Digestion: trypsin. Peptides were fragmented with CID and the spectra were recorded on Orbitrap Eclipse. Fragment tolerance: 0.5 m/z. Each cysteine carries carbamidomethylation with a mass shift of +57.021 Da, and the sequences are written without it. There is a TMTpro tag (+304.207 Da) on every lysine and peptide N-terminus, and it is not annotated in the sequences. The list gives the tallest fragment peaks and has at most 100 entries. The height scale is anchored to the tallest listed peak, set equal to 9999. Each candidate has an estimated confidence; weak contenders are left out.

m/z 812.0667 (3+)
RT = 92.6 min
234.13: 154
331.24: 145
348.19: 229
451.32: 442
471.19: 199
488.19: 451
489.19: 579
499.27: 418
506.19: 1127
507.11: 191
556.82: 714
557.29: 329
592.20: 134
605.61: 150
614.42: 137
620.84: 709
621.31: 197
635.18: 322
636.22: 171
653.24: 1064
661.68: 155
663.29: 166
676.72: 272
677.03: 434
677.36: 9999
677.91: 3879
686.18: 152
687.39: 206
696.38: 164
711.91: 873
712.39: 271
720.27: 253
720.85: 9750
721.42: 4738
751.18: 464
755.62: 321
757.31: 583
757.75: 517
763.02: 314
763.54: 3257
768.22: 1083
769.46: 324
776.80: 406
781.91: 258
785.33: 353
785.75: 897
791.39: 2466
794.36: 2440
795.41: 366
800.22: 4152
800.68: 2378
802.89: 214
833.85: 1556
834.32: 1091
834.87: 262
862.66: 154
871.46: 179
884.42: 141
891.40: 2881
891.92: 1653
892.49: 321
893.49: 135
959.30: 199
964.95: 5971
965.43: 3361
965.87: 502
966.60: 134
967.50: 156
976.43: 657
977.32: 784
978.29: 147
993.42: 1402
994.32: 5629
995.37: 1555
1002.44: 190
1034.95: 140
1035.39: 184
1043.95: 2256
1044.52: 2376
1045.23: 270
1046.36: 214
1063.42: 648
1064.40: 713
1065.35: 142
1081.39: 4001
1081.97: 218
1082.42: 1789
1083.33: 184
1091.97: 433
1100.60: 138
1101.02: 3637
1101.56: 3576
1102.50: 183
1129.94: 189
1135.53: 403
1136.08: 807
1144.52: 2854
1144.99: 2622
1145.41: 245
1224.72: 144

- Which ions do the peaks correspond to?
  [(348.19, "y(3) +NSQ"), (506.19, "y(5) +GT"), (653.24, "y(6) +F"), (768.22, "y(7) +D"), (994.32, "y(9) +PE"), (1081.39, "y(10) +S"), (499.27, "b(5)(2+)"), (556.82, "b(6)(2+) +D"), (620.84, "b(7)(2+) +Q"), (677.36, "b(8)(2+) +I"), (720.85, "b(9)(2+) +S"), (833.85, "b(11)(2+) +PE"), (891.40, "b(12)(2+) +D"), (964.95, "b(13)(2+) +F"), (993.42, "b(14)(2+) +G"), (1044.52, "b(15)(2+) +T"), (1101.02, "b(16)(2+) +N"), (1144.52, "b(17)(2+) +S"), (488.19, "y(5)-H2O"), (635.18, "y(6)-H2O"), (976.43, "y(9)-H2O"), (711.91, "b(9)-H2O(2+)"), (507.11, "y(5) iso1"), (636.22, "y(6)-H2O iso1"), (995.37, "y(9) iso1")]

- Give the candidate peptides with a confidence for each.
  FREFLDQISPEDFGTNSQ (0.99)

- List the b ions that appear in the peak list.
  b5, b6, b7, b8, b9, b11, b12, b13, b14, b15, b16 and b17.